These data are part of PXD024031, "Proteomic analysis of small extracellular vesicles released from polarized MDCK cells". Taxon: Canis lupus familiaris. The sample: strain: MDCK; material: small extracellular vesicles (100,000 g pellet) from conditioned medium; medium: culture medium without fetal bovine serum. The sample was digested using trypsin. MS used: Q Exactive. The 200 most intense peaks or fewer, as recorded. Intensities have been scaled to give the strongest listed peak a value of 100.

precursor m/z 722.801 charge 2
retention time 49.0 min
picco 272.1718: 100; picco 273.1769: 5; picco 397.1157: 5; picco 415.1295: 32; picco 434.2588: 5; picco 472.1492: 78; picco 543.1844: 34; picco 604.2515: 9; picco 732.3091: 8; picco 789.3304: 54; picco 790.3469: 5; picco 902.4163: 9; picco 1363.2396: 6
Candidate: C(+39.99)DVGGALGQGC(+57.02)DPR
How sure: 0.70
Lower-ranked matches: none of these (0.30)
Measured neutral mass: 1443.587 Da
Peak labels:
272.1718  y2
604.2515  y5
732.3091  y6
789.3304  y7
902.4163  y8
415.1295  b4
472.1492  b5
543.1844  b6
397.1157  b4-H2O
273.1769  y2 isotope